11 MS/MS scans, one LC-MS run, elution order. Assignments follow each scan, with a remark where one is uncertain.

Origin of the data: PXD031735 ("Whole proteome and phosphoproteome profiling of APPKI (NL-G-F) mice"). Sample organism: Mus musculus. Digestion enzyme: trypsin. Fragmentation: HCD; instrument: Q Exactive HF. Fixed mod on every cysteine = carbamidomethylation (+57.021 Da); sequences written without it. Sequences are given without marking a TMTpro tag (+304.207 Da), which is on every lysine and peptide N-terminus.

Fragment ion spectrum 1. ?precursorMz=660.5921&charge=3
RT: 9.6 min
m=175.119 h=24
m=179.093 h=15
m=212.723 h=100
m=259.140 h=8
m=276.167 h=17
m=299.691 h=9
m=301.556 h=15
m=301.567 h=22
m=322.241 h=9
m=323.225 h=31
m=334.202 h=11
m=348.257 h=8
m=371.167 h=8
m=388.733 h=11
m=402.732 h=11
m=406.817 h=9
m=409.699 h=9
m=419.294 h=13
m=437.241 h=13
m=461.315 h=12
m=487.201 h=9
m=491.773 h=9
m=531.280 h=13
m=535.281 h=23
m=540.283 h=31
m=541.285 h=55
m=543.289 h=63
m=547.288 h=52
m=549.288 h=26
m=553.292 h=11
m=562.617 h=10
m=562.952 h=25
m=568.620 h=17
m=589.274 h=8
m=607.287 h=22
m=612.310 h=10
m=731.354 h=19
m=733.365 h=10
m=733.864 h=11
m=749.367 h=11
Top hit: RHS[+79.9663]HS[+79.9663]HS[+79.9663]PM[+15.9949]STR (prob. 90%) or RHS[+79.9663]HSHS[+79.9663]PM[+15.9949]S[+79.9663]TR (prob. 5%)
Modifications: phosphorylation on S3, phosphorylation on S5, phosphorylation on S7 and oxidation on M9
Formula: C64[13C]7H118N25[15N]2O31P3S
Calculated monoisotopic mass: 1978.7596 Da
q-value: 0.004
Protein: Transformer-2 protein homolog beta (Tra2b, P62996)
Location: 93-104
Stretches of unproven order: S3-S7, P8-S10
Ions assigned for the leading candidate:
543.289 → y5-CH4SO
175.119 → y1
607.287 → y5
276.167 → y2
461.315 → b1
402.732 → b4-H3PO4++
334.202 → b3-H3PO4++
299.691 → b2++
259.140 → y2-NH3
589.274 → y5-H2O

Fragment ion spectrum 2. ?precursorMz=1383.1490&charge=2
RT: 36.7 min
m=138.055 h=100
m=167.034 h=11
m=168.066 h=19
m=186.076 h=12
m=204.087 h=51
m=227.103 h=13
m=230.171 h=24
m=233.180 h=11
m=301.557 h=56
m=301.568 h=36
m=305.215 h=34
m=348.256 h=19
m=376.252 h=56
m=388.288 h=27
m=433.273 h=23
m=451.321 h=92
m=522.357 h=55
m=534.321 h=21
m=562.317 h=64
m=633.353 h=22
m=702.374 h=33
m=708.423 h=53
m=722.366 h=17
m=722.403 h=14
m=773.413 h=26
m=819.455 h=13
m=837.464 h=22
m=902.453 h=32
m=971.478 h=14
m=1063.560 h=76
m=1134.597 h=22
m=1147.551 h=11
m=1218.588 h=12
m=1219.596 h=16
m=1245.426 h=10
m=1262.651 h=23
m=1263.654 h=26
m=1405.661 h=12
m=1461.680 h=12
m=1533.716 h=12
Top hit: AGEAS[+79.9663]AESTGAADGAAPEEGEAK via the M+1 peak (prob. 95%)
Modifications: phosphorylation on S5
Formula: C98[13C]14H181N26[15N]4O48P
Calculated monoisotopic mass: 2763.2733 Da
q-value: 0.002
Protein: Brain acid soluble protein 1 (Basp1, Q91XV3)
Location: 124-146
Stretches of unproven order: S5-D13, G14-A15, P17-E18, G20-E21
Ions assigned:
451.321 → y1
1063.560 → y7
562.317 → b3
376.252 → b1
522.357 → y2
708.423 → y4
305.215 → whole tag
702.374 → b5-H3PO4
902.453 → b7-H3PO4
773.413 → b6-H3PO4
1263.654 → y10 isotope
433.273 → b2
1262.651 → y10
633.353 → b4
837.464 → y5
1134.597 → y8
534.321 → a3
348.256 → a1
1219.596 → b11-H3PO4 isotope
227.103 → int. PE
819.455 → y5-H2O
1461.680 → b14-H3PO4
1218.588 → b11-H3PO4
1147.551 → b10-H3PO4

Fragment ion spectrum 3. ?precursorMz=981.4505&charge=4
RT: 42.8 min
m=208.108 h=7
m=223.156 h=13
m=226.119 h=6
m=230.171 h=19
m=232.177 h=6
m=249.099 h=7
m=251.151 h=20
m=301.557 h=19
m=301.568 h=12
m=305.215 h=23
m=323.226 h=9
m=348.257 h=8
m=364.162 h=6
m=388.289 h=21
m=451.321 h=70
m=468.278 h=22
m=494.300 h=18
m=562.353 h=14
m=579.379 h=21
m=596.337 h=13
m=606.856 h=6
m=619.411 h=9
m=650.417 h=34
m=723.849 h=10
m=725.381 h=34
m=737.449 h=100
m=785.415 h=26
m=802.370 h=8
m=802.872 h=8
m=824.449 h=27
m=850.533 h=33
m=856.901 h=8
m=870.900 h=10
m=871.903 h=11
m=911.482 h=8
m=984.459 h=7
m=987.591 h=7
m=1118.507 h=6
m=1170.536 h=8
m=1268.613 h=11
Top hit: YQEVSQNDS[+79.9663]HEHLNNTSSSS[+79.9663]PQHLSAQK via the M+2 peak (prob. 45%) or YQEVSQNDS[+79.9663]HEHLNNTS[+79.9663]SSSPQHLSAQK via the M+2 peak (prob. 15%) or YQEVSQNDS[+79.9663]HEHLNNTSS[+79.9663]SSPQHLSAQK via the M+2 peak (prob. 15%) or YQEVSQNDS[+79.9663]HEHLNNTSSS[+79.9663]SPQHLSAQK via the M+2 peak (prob. 15%) or anything else (prob. 10%)
Protein: Potassium voltage-gated channel subfamily B member 2 (Kcnb2, A6H8H5)
Location: 512-539
Ions assigned for the leading candidate:
737.449 → y4
451.321 → y1
650.417 → y3
725.381 → b3
850.533 → y5
824.449 → b4
305.215 → whole tag
468.278 → b1
579.379 → y2
251.151 → int. HL
494.300 → y6++
562.353 → y2-NH3
596.337 → b2
223.156 → int. HL-CO
1268.613 → b8
870.900 → b12-H3PO4++
802.872 → b11-H3PO4++ isotope
911.482 → b5
802.370 → b11-H3PO4++
987.591 → y6
984.459 → b14-H3PO4++
226.119 → int. PQ
606.856 → y8++

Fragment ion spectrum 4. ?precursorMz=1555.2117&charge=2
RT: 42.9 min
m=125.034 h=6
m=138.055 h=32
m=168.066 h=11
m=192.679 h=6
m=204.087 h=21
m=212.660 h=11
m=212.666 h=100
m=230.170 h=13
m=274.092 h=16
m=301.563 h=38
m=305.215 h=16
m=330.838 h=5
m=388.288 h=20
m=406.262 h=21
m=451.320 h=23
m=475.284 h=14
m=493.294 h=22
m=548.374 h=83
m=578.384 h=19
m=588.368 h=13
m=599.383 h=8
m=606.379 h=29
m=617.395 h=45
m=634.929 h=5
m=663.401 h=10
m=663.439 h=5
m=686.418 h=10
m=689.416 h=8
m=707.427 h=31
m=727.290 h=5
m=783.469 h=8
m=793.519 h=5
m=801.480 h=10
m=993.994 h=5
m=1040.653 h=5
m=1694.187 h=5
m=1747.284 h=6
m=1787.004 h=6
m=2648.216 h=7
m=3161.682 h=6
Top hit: TSLTPSSQDDSNQEDDGQPSS[+79.9663]PK via the M+1 peak (prob. 90%)
Modifications: phosphorylation on S21
Formula: C111[13C]14H201N30[15N]4O55P
Calculated monoisotopic mass: 3107.4065 Da
Protein: Ribosomal protein S6 kinase delta-1 (Rps6kc1, Q8BLK9)
Location: 473-495
Stretches of unproven order: P5-S21
Ions assigned:
548.374 → y2
617.395 → y3-H3PO4
707.427 → b4
606.379 → b3
451.320 → y1
493.294 → b2
406.262 → b1
578.384 → a3
305.215 → whole tag
475.284 → b2-H2O
588.368 → b3-H2O
801.480 → y5-H3PO4
689.416 → b4-H2O

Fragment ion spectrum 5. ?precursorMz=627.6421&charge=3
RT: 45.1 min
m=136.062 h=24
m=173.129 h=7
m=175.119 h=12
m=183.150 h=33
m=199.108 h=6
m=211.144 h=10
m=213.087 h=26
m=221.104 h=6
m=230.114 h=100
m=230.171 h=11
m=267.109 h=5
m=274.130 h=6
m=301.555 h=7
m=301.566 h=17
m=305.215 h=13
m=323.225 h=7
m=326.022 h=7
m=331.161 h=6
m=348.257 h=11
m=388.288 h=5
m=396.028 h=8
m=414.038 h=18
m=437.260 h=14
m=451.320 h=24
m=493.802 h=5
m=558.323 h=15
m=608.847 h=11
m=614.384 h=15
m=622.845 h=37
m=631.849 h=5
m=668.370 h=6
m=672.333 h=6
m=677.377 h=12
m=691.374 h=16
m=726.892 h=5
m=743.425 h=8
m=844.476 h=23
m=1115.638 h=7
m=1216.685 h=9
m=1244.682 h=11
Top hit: LRTES[+79.9663]IEEHATPN (prob. 45%) or LRT[+79.9663]ESIEEHATPN (prob. 10%) or anything else (prob. 45%)
Ions assigned for the leading candidate:
230.114 → y2
622.845 → b8-H3PO4++
213.087 → y2-NH3
691.374 → b9-H3PO4++
558.323 → b7-H3PO4++
437.260 → b5-H3PO4++
305.215 → whole tag
1244.682 → b8-H3PO4
1115.638 → b7-H3PO4
331.161 → y3
199.108 → int. TP
493.802 → b6-H3PO4++
726.892 → b10-H3PO4++
267.109 → int. EH

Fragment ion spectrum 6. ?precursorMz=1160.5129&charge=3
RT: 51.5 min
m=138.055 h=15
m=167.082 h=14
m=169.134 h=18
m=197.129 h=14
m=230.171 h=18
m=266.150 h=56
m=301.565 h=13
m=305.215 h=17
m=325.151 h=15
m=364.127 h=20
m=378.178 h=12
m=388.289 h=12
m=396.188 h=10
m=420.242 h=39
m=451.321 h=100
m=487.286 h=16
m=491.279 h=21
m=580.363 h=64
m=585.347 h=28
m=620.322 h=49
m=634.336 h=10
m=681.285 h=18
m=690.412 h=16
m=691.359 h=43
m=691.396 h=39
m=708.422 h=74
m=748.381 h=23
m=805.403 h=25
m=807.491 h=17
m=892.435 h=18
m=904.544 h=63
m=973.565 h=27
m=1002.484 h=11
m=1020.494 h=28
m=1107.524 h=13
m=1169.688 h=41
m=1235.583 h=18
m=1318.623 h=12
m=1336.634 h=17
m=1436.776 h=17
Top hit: DAEAGGSQSQTPGSTAS[+79.9663]S[+79.9663]EPVS[+79.9663]PVQEK (prob. 20%) or DAEAGGSQSQTPGS[+79.9663]TAS[+79.9663]SEPVS[+79.9663]PVQEK (prob. 20%) or DAEAGGSQSQTPGS[+79.9663]TASS[+79.9663]EPVS[+79.9663]PVQEK (prob. 15%) or DAEAGGSQSQTPGST[+79.9663]ASS[+79.9663]EPVS[+79.9663]PVQEK (prob. 10%) or anything else (prob. 35%)
Ions assigned for the leading candidate:
451.321 → y1
708.422 → y3
580.363 → y2
904.544 → y5
620.322 → b3
691.359 → b4
1169.688 → y8-H3PO4
691.396 → y3-NH3
420.242 → b1
585.347 → y8-H3PO4++
1020.494 → b8
973.565 → y6-H3PO4
805.403 → b6
748.381 → b5
491.279 → b2
364.127 → int. PVS[+79.9663]
1235.583 → b10
892.435 → b7
169.134 → int. PV-CO
305.215 → whole tag
1336.634 → b11
807.491 → y4
690.412 → y3-H2O
487.286 → y6-H3PO4++
197.129 → int. PV
1107.524 → b9
1318.623 → b11-H2O
1002.484 → b8-H2O
634.336 → y8++

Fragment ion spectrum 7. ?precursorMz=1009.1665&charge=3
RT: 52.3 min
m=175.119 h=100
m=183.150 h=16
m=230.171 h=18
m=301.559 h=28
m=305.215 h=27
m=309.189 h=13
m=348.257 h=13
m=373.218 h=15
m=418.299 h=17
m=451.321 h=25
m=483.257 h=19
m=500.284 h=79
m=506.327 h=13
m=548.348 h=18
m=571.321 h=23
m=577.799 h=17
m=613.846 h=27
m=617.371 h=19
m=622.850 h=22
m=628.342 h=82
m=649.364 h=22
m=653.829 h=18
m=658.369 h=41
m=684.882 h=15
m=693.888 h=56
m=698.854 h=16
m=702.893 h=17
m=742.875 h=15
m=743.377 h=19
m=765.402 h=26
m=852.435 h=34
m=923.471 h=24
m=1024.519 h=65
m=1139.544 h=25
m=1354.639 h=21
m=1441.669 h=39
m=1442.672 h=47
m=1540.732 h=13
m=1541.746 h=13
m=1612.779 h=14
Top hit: SRS[+79.9663]QTPLSTAAVSSQDTASHGAPLDR via the M+1 peak (prob. 90%) or S[+79.9663]RSQTPLSTAAVSSQDTASHGAPLDR via the M+1 peak (prob. 5%)
Modifications: phosphorylation on S3
Formula: C115[13C]7H204N37[15N]2O48P
Calculated monoisotopic mass: 3023.4634 Da
Protein: Regulating synaptic membrane exocytosis protein 1 (Rims1, Q99NE5)
Location: 239-264
Stretches of unproven order: S1-R2, S3-L7, S8-A11, S14-Q15, P23-D25
Ions assigned for the leading candidate:
175.119 → y1
628.342 → y6
500.284 → y4
1024.519 → y10
693.888 → b11-H3PO4++
1442.672 → y14 isotope
658.369 → b10-H3PO4++
1441.669 → y14
852.435 → y8
305.215 → whole tag
765.402 → y7
1139.544 → y11
923.471 → y9
571.321 → y5
622.850 → b9-H3PO4++
1354.639 → y13
743.377 → b11++ isotope
483.257 → y4-NH3
617.371 → b3-H3PO4
548.348 → b2
577.799 → b7++
373.218 → b4-H3PO4++
742.875 → b11++
309.189 → b3-H3PO4++
1541.746 → y15 isotope
1540.732 → y15

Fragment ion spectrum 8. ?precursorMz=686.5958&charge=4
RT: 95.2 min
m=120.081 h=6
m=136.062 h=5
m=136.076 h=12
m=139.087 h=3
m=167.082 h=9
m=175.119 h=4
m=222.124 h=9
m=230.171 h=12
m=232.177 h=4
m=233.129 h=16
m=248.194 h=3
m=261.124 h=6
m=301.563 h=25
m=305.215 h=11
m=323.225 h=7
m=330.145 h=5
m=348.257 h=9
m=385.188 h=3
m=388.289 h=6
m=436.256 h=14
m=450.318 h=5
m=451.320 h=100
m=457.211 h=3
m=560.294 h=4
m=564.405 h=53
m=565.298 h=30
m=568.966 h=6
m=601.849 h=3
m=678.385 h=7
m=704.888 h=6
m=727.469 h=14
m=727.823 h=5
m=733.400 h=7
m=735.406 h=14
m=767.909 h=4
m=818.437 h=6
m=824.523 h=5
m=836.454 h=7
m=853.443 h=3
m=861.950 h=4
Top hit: MELGTPLRHS[+79.9663]GSTS[+79.9663]PYLK via the M+1 peak (prob. 65%) or MELGTPLRHS[+79.9663]GS[+79.9663]TSPYLK via the M+1 peak (prob. 15%) or MELGTPLRHS[+79.9663]GST[+79.9663]SPYLK via the M+1 peak (prob. 10%)
Protein: Serine/arginine repetitive matrix protein 2 (Srrm2, Q8BTI8)
Location: 951-968
Ions assigned for the leading candidate:
451.320 → y1
564.405 → y2
565.298 → b2
233.129 → int. PY-CO
727.469 → y3
735.406 → b4
436.256 → b1
136.076 → Y immonium
305.215 → whole tag
836.454 → b5
733.400 → b11-H3PO4++
678.385 → b3
704.888 → b10-H3PO4++
261.124 → int. PY
818.437 → b5-H2O
824.523 → y4
601.849 → b8++

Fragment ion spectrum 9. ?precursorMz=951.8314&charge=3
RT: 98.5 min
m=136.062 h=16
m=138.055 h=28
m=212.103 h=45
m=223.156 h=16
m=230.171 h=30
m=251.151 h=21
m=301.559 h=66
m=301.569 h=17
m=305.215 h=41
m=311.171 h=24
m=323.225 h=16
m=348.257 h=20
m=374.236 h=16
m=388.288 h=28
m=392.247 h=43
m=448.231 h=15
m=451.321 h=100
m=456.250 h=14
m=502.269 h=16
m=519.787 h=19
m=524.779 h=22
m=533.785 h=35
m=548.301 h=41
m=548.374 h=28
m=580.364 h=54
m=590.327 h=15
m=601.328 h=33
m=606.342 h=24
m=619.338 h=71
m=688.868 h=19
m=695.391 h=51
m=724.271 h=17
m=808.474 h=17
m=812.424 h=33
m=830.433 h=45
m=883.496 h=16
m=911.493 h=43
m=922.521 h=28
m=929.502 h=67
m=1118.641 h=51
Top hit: SSS[+79.9663]APNVHINTIEPVNIDEK via the M+1 peak (prob. 75%) or SS[+79.9663]SAPNVHINTIEPVNIDEK via the M+1 peak (prob. 15%) or S[+79.9663]SSAPNVHINTIEPVNIDEK via the M+1 peak (prob. 5%)
Protein: Isoform 1 of Serine/threonine-protein kinase B-raf (Braf, P28028-1)
Location: 346-365
Ions assigned for the leading candidate:
451.321 → y1
619.338 → b4-H3PO4
929.502 → b7-H3PO4
580.364 → y2
695.391 → y3
1118.641 → y7
830.433 → b6-H3PO4
212.103 → int. PN
392.247 → b1
305.215 → whole tag
548.301 → b3-H3PO4
533.785 → b8-H3PO4++
922.521 → y5
311.171 → int. PNV
251.151 → int. HI
808.474 → y4
223.156 → int. HI-CO
448.231 → int. PNVH
590.327 → b9-H3PO4++

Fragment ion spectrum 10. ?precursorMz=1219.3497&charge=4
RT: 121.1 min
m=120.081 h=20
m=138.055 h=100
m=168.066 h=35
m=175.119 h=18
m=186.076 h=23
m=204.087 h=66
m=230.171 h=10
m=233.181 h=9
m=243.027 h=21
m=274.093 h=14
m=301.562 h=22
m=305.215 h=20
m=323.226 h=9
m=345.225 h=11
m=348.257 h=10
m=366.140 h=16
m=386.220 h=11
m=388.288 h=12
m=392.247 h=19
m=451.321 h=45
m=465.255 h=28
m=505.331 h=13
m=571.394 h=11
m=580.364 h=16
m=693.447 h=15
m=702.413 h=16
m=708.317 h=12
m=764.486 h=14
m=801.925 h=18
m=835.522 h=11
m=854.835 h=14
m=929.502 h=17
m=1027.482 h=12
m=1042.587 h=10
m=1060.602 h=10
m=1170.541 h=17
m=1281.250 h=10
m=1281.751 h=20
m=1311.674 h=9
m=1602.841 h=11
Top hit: SLS[+79.9663]QSASLFQSTESESQAPTSVTFLSADKPEHVTSEESR via the M+1 peak (prob. 20%) or SLSQS[+79.9663]ASLFQSTESESQAPTSVTFLSADKPEHVTSEESR via the M+1 peak (prob. 10%) or SLSQSAS[+79.9663]LFQSTESESQAPTSVTFLSADKPEHVTSEESR via the M+1 peak (prob. 10%) or anything else (prob. 60%)
Ions assigned for the leading candidate:
305.215 → whole tag
120.081 → F immonium
392.247 → b1
801.925 → y11++
175.119 → y1
1170.541 → y10
702.413 → b4-H3PO4
505.331 → b2
708.317 → y6
1027.482 → b7-H2O
1602.841 → y11
1060.602 → b8-H3PO4

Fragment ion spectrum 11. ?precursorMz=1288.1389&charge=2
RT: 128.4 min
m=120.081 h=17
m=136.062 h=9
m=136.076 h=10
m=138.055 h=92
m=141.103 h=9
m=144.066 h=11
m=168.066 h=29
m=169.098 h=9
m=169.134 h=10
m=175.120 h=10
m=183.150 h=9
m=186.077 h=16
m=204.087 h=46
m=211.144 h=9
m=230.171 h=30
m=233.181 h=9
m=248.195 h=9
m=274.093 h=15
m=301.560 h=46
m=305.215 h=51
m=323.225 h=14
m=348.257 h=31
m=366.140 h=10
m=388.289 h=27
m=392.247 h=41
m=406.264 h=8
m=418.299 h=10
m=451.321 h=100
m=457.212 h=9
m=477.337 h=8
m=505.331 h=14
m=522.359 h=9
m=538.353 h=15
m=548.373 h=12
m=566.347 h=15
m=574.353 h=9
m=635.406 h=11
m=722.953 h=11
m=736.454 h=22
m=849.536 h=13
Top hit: SLS[+79.9663]TSGESLY[+79.9663]HVLGLDK via the M+1 peak (prob. 30%) or SLS[+79.9663]TS[+79.9663]GESLYHVLGLDK via the M+1 peak (prob. 15%) or SLS[+79.9663]T[+79.9663]SGESLYHVLGLDK via the M+1 peak (prob. 10%) or SLST[+79.9663]SGESLY[+79.9663]HVLGLDK via the M+1 peak (prob. 10%) or anything else (prob. 35%)
Ions assigned for the leading candidate:
451.321 → y1
305.215 → whole tag
392.247 → b1
736.454 → y4
566.347 → y2
505.331 → b2
849.536 → y5
136.076 → Y immonium
574.353 → b3-H3PO4
477.337 → a2